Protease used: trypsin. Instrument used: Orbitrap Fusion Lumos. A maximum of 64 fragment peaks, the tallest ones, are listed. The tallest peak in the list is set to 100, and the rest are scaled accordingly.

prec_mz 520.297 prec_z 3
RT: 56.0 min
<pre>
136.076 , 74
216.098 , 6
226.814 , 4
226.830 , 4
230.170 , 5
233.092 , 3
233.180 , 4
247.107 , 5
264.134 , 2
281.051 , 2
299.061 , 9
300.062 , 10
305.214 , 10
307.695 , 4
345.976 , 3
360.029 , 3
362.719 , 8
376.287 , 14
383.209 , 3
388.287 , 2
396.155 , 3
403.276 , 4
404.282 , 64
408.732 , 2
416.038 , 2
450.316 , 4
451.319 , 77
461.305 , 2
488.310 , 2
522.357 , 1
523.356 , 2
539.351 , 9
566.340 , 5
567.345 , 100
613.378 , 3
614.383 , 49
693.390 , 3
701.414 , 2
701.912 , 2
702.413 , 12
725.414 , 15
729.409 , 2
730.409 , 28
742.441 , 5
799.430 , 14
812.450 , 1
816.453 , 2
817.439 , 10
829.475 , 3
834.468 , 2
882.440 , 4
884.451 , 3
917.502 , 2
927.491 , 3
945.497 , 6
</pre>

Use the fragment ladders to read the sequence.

Precursor (3+) at m/z 520.297: neutral mass 1557.869 Da.

Take water plus a proton (19.018) as the start and read the y series from the C-terminus:
y1 451.319: +432.301 = K(+304.21)
y2 614.383: +163.064 = Y
y3 742.441: +128.058 = Q
y4 829.475: +87.034 = S
What is left from the last y ion to MH+: 729.40 = residues left unassigned

b series, reading in from the N-terminus, initial value a proton (1.007):
b1 404.282: +403.275 = V with the terminal +304.21
b2 567.345: +163.063 = Y
b3 730.409: +163.064 = Y
b4 817.439: +87.030 = S
b5 945.497: +128.058 = Q
Gap between the last b ion and the whole peptide (MH+, less water): 595.37 = a gap that may be K(+304.21) + Y (this step gives no order)

Result: (+304.21)-VYYSQYK(+304.21), 1557.869 Da (calculated).

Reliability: 99%
Identified fragments: {"451.319": "y1 +K(+304.21)", "614.383": "y2 +Y", "307.695": "y2++", "742.441": "y3 +Q", "829.475": "y4 +S", "404.282": "b1 +(+304.21)-V", "567.345": "b2 +Y", "730.409": "b3 +Y", "817.439": "b4 +S", "945.497": "b5 +Q", "725.414": "y3-NH3", "812.450": "y4-NH3", "799.430": "b4-H2O", "927.491": "b5-H2O", "376.287": "a1", "539.351": "a2", "702.413": "a3", "917.502": "a5", "216.098": "int. SQ", "136.076": "immonium Y", "305.214": "intact tag"}